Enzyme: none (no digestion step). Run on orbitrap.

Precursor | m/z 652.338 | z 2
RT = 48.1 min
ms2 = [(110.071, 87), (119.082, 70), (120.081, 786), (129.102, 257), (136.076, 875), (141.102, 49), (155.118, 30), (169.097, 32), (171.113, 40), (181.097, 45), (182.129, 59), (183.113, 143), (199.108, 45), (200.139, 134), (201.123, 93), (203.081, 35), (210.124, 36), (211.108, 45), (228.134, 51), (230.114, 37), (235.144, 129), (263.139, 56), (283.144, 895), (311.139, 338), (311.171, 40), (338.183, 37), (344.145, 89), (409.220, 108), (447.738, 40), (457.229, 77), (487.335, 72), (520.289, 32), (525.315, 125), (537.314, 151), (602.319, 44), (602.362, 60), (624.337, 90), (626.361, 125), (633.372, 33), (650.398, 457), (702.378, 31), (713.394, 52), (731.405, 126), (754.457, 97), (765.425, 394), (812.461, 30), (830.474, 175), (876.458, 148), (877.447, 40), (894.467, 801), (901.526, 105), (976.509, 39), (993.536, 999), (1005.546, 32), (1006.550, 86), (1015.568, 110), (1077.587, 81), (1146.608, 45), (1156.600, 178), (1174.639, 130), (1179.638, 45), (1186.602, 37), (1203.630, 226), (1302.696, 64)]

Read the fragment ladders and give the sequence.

The precursor is at m/z 652.338, its charge is 2+, and its neutral mass is 1302.661 Da.

y series, read from the C-terminus, starting from water plus a proton (19.018):
y2 338.183: +319.165 = a gap, perhaps R + Y
y3 409.220: +71.037 = A
y4 537.314: +128.094 = K
y5 650.398: +113.084 = L/I
y6 765.425: +115.027 = D
y7 894.467: +129.042 = E
y8 993.536: +99.069 = V
y9 1156.600: +163.064 = Y
Last y ion to whole peptide (MH+): 147.07 = F

From these steps alone: FYVEDLKA[gap 319.165]. L is written for L/I.

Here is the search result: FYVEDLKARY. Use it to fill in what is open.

The gap of 319.165 is RY, calculated 319.164.
Whole peptide: calculated 1302.661 Da, measured 1302.661.

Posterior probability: 0.99
Peak labels:
120.081: F immonium
136.076: Y immonium
200.139: int KA
235.144: int YV-CO
263.139: int YV
283.144: a2+
311.139: b2+
338.183: y2+
344.145: int VED
409.220: y3+
447.738: y7++
457.229: int VEDL
520.289: y4-NH3+
537.314: y4+
633.372: y5-NH3+
650.398: y5+
765.425: y6+
876.458: y7-H2O+
877.447: b7-H2O+
894.467: y7+
976.509: y8-NH3+
993.536: y8+
1156.600: y9+